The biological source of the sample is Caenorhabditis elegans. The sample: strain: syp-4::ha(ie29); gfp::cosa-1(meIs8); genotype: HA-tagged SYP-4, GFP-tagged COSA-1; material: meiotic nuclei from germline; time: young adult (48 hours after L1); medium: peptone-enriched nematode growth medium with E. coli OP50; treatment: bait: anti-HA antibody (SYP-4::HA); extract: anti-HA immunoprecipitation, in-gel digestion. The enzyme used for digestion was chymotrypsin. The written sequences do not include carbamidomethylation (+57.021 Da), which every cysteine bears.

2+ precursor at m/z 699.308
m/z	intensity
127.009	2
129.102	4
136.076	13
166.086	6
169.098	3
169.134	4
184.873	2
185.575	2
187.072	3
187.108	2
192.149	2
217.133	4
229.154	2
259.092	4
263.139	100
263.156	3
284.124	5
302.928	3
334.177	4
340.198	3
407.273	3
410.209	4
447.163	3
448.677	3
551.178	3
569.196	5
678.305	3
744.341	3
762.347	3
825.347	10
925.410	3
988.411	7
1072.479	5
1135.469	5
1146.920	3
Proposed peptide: KQM[Oxidation]YEEYFPF (0.90)
Modifications: oxidation on M3; Chemical formula: C67H88N12O19S; Intensity explained: 67%; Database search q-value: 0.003; Species: Caenorhabditis elegans
Fragment ions:
166.086	y1
263.139	y2
410.209	y3
825.347	b6
988.411	b7
1135.469	b8
340.198	b3-CH4SO
259.092	EE internal
569.196	M[Oxidation]YEE internal
136.076	immonium Y